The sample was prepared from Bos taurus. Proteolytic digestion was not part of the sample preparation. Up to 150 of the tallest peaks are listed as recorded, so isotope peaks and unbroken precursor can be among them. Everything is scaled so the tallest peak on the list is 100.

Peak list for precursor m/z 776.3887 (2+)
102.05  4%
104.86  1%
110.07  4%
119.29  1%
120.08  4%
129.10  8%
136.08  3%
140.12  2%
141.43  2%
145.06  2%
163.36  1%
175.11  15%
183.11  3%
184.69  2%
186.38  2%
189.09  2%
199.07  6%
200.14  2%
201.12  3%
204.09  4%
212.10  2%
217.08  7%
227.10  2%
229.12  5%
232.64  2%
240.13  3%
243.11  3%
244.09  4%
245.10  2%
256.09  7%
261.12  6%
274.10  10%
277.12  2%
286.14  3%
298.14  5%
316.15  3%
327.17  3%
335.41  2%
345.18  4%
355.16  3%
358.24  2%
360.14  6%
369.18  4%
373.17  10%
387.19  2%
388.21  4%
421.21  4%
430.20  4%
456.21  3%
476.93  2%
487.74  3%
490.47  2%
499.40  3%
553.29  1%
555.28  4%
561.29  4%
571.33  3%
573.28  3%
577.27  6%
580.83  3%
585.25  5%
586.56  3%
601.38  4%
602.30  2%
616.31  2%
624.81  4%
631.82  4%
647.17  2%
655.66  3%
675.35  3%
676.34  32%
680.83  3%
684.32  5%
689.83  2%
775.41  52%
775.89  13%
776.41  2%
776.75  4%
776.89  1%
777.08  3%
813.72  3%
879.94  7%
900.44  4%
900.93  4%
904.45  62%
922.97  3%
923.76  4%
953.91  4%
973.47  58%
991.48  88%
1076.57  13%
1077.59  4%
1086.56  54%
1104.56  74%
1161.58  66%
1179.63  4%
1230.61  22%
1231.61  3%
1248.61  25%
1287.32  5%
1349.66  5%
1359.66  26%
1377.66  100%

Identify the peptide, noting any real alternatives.
RSADFVVESIGSEVG
Certainty: 99%

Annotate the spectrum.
[(102.05, "E immonium"), (120.08, "F immonium"), (145.06, "internal GS"), (175.11, "y2"), (183.11, "internal SI-H2O"), (189.09, "internal ES-CO"), (199.07, "internal ES-H2O"), (201.12, "internal SI"), (217.08, "internal ES"), (229.12, "internal VE"), (256.09, "internal SAD-H2O"), (274.10, "internal SAD"), (286.14, "y3-H2O"), (298.14, "internal VES-H2O"), (316.15, "internal VES"), (345.18, "internal SIGS"), (373.17, "y4-H2O"), (387.19, "internal ESIG"), (388.21, "b7^2+"), (430.20, "b4"), (561.29, "y6"), (577.27, "b5"), (624.81, "b12^2+"), (676.34, "b6"), (904.45, "b8"), (973.47, "b9-H2O"), (991.48, "b9"), (1076.57, "a10"), (1086.56, "b10-H2O"), (1104.56, "b10"), (1161.58, "b11"), (1230.61, "b12-H2O"), (1231.61, "b12-H2O iso1"), (1248.61, "b12"), (1349.66, "a13"), (1359.66, "b13-H2O"), (1377.66, "b13")]

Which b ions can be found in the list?
b4, b5, b6, b7, b8, b9, b10, b11, b12 and b13.

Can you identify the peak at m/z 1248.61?
The ion observed at m/z 1248.61 is b12. It represents the first 12 residues (RSADFVVESIGS), charge 1+.

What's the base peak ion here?
m/z 1377.66 is labelled b13, which refers to the first 13 residues (RSADFVVESIGSE), charge 1+.